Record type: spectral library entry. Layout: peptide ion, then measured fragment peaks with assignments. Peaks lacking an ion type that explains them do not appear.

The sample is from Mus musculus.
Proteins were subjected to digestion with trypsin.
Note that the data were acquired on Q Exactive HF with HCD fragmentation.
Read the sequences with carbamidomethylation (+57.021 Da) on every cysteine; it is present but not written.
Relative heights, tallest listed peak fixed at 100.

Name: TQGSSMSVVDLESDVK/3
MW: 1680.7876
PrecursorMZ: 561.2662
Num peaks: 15
129.102 100 y1-H2O
130.086 60 y1-NH3
147.112 87 y1
213.086 16 b2-NH3
230.113 24 b2
246.180 44 y2
314.097 12 int ESD-H2O
332.107 16 int ESD
340.150 14 int DLE-H2O
358.158 13 int DLE
448.238 35 y4
577.280 25 y5
690.363 30 y6
805.391 64 y7
904.454 27 y8
Probability correct: 99%

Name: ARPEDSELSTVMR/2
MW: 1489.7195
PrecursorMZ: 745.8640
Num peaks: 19
158.092 19 y1-NH3
175.119 83 y1
211.119 100 b2-NH3
228.146 47 b2
289.133 16 y2-NH3
342.128 13 int PED
569.267 61 b5
632.295 30 y11++
706.391 19 y6
736.860 20 precursor-H2O++
737.352 12 precursor-NH3++
785.336 16 b7
922.465 64 y8
1037.494 27 y9
1068.485 10 b10-H2O
1086.493 11 b10
1185.572 15 b11
1263.586 100 y11
1316.620 16 b12
Probability correct: 99%

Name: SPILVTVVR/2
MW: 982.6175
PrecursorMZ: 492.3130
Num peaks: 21
157.096 50 a2
158.091 17 y1-NH3
173.128 8 int VT-CO
175.118 93 y1
183.148 39 int PI-CO
185.091 45 b2
185.164 10 int LV-CO
199.180 28 int IL-CO
201.123 6 int VT
211.143 20 int PI
213.158 6 int LV
227.175 11 int IL
257.159 12 y2-NH3
280.164 13 b3-H2O
298.175 33 b3
324.226 6 int PIL
411.258 8 b4
474.301 37 y4
573.369 76 y5
686.453 100 y6
799.536 43 y7
Probability correct: 99%